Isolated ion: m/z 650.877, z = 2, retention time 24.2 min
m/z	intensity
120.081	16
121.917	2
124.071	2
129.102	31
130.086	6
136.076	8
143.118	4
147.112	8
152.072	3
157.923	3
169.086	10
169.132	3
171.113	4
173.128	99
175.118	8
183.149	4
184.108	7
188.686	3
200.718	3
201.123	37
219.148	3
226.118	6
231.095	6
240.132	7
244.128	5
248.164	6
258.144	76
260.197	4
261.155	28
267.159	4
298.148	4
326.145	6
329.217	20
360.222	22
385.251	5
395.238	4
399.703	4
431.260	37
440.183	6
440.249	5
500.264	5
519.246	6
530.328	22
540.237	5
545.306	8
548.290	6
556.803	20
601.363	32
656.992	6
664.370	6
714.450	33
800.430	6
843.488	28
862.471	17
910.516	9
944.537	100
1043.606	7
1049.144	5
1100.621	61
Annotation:
  129.102 y(1)-H2O
  130.086 y(1)-NH3
  143.118 LG-CO internal
  147.112 y(1)
  171.113 LG internal
  173.128 a(2)
  201.123 b(2)
  231.095 TQ[Deamidated] internal
  240.132 b(3)-H2O
  244.128 y(2)-NH3
  258.144 b(3)
  261.155 y(2)
  360.222 y(3)
  431.260 y(4)
  440.249 b(5)-H2O
  530.328 y(5)
  601.363 y(6)
  714.450 y(7)
  843.488 y(8)
  944.537 y(9)
  1043.606 y(10)
  1100.621 y(11)
Shortlist: {"SLGVTQ[Deamidated]LAVAVNK": 0.99}
Modified residues: deamidation on Q6; Backbone bonds with an ion: 11 of 12; Protein match: HBS1-like protein (HBS1L, Q9Y450); Organism: Homo sapiens; Measured neutral mass: 1299.739 Da; Order not fixed by the main ion series: S1-L2

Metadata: The sample originates from Homo sapiens. Experimental condition: run type: fraction series; strain: HEK293; material: cells; fraction: 22. The protease here was trypsin. Peptides were fragmented with HCD.